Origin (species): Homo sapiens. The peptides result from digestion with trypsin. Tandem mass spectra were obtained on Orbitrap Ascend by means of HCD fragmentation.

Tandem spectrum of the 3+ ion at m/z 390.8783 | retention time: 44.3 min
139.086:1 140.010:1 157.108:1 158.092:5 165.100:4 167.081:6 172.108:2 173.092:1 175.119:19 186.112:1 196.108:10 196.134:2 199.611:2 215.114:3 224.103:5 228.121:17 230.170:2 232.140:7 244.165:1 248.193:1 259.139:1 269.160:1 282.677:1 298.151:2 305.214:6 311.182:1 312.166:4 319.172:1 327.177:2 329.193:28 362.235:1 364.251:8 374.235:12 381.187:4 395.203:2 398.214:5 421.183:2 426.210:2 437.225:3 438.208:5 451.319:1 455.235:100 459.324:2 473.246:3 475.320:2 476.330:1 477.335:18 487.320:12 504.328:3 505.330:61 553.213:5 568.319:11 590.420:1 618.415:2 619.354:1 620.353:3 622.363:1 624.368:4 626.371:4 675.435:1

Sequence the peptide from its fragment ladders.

Precursor (3+) at m/z 390.8783: neutral mass 1169.613 Da.

With water plus a proton (19.018) as the starting point, the y ladder from the C-terminus reads:
y1 175.119: +156.101 = R
y2 232.140: +57.021 = G
y3 329.193: +97.053 = P
y 553.213: +224.020 = a gap of unknown composition
Last y ion to MH+: 617.41 = a gap of unknown composition

b ladder, read from the N-terminal end, beginning with a proton (1.007):
b2 505.330: +504.323 = maybe L/I + S, or T + V, after taking off the terminal +304.21; order not shown
b3 618.415: +113.085 = L/I
b4 675.435: +57.020 = G

Between the cleavages of b 675.435 and y 329.193, by the precursor mass: 167.00 = S(+79.97)

Sequence with mass gaps: [504.323]LGS(ph)PGR. L = Leu or Ile.

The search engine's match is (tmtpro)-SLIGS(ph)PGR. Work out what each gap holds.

The gap of 504.323 is (tmtpro)-SL, calculated 504.323.
Calculated mass 1169.613 Da; observed 1169.613 Da.

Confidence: 0.99
Labelled peaks: y1-H2O = 157.108, y1-NH3 = 158.092, y3^2+ = 165.100, y1 = 175.119, y4-H3PO4^2+ = 199.611, y2-NH3 = 215.114, y5-H3PO4^2+ = 228.121, y2 = 232.140, whole tag = 305.214, y3-H2O = 311.182, y3-NH3 = 312.166, y3 = 329.193, a1 = 364.251, y7-H2O^2+ = 381.187, y4-H3PO4 = 398.214, y5-H3PO4 = 455.235, a2 = 477.335, b2-H2O = 487.320, b2 = 505.330, y5 = 553.213, y6-H3PO4 = 568.319, a3 = 590.420, b3 = 618.415, b4 = 675.435